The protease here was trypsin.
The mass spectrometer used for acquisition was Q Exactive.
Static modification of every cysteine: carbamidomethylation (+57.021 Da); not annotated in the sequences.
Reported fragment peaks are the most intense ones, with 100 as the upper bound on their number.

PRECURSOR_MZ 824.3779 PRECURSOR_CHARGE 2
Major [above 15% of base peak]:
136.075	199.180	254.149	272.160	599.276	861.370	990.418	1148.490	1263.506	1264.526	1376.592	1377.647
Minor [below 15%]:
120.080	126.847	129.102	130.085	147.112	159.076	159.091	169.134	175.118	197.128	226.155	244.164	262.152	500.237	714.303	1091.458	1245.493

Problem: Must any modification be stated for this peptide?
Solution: No, nothing to report.

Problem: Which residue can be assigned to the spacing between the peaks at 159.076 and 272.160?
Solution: They sit 113.084 apart, and that matches leucine or isoleucine (L/I) (residue mass 113.084).

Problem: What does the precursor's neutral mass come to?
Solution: 1646.741 Da. Working: subtract the proton mass 1.00728 from the m/z, then multiply by 2.

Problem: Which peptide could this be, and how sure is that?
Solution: GTLLDGTEFDSSYSR (99%)

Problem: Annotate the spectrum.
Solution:
- y1, 175.118
- y2, 262.152
- y5, 599.276
- y6, 714.303
- y7, 861.370
- y8, 990.418
- y9, 1091.458
- y10, 1148.490
- y11, 1263.506
- y12, 1376.592
- b2, 159.076
- b3, 272.160
- y11-H2O, 1245.493
- b3-H2O, 254.149
- a3, 244.164
- imm. F, 120.080
- imm. Y, 136.075

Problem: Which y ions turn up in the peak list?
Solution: y1, y2, y5, y6, y7, y8, y9, y10, y11 and y12.

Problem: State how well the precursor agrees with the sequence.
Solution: The error is -0.7 ppm, given a calculated m/z of 824.3785.

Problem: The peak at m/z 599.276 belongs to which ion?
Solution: The ion y5 accounts for m/z 599.276: the last 5 residues (SSYSR), charge 1+.

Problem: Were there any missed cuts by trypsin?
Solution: Zero missed sites.